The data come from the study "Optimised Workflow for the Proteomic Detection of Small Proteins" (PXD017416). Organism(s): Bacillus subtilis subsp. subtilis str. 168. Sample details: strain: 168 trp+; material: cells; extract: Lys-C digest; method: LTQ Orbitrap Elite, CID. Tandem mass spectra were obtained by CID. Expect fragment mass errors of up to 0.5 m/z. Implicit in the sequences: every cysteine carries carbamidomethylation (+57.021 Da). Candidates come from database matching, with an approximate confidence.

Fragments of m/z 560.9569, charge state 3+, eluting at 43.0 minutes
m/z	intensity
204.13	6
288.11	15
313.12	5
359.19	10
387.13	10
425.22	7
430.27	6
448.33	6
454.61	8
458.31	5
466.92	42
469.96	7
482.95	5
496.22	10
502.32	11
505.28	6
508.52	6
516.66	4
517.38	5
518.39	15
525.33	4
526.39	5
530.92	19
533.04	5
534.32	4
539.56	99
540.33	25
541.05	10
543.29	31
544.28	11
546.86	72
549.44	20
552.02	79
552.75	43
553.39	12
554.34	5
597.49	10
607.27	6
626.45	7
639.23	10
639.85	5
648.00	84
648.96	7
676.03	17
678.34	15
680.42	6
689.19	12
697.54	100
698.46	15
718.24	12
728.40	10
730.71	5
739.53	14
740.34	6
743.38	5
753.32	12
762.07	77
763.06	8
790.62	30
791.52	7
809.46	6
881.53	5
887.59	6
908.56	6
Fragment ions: 204.13 y2 | 288.11 b3 | 387.13 b4 | 546.86 y5 | 597.49 y10++ | 648.00 y11++ | 697.54 y12++ | 718.24 y6 | 739.53 b13++ | 743.38 b7 | 762.07 y13++ | 790.62 y14++ | 881.53 y7
Putative peptide: TGEVTRVGYK(+43.01)VEDGK - high
Mods: carbamylation on K10; Calculated monoisotopic mass: 1679.8479 Da; Precursor error: +0.6 ppm; Cleavages seen: 10 of 14; Protein: Large ribosomal subunit protein uL24 (rplX, P0CI78); Protein positions: 75-89; Protein's organism: Bacillus subtilis; Precursor neutral mass: 1679.849 Da